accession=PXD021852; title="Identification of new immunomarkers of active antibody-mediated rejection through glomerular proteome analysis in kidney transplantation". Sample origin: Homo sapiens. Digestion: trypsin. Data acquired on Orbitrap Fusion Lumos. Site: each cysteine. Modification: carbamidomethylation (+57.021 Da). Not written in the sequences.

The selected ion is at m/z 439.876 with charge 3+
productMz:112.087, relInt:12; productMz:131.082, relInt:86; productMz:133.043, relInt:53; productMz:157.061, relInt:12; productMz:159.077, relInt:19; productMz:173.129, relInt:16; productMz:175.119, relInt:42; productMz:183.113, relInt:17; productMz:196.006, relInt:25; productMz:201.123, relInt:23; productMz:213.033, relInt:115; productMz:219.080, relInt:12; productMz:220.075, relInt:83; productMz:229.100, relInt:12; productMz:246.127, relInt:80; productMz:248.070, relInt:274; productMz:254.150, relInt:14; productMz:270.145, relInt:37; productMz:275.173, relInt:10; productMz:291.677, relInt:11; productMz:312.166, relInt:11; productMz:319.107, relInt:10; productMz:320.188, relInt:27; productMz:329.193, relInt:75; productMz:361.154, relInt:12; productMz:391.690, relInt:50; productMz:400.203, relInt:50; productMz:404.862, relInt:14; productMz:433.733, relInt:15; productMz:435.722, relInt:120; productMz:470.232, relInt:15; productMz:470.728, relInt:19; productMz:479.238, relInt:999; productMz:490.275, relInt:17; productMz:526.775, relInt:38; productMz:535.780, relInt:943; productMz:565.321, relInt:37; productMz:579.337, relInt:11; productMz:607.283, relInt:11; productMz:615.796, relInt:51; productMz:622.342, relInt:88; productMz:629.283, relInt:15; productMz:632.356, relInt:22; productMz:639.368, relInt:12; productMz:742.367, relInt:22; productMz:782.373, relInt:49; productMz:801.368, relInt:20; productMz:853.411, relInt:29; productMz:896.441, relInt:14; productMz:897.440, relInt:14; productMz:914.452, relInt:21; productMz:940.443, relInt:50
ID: SCISACGPRPGR
Posterior probability: 99%
Alternative assignments: none in contention
Mods: only the fixed ones; Cleavages seen: 9 of 11; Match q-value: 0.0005; Precursor neutral mass: 1316.606 Da; Specificity: one end was not made by the enzyme
Annotated peaks: immonium R-17 (112.087); int. SA-28 (131.082); immonium C(cam) (133.043); int. SA (159.077); int. IS-28 (173.129); y1 (175.119); int. IS-18 (183.113); int. IS (201.123); a2 (220.075); b2 (248.070); y5^2+ (291.677); y3-17 (312.166); int. SAC (319.107); y6^2+ (320.188); y3 (329.193); b3 (361.154); y7-17^2+ (391.690); y7^2+ (400.203); y8^2+ (435.722); y9-18^2+ (470.232); y9-17^2+ (470.728); y9^2+ (479.238); y10-18^2+ (526.775); y10^2+ (535.780); y5-17 (565.321); y11-17^2+ (607.283); y11^2+ (615.796); y6-17 (622.342); y6 (639.368); y7-17 (782.373); y8-17 (853.411); y9-17 (940.443)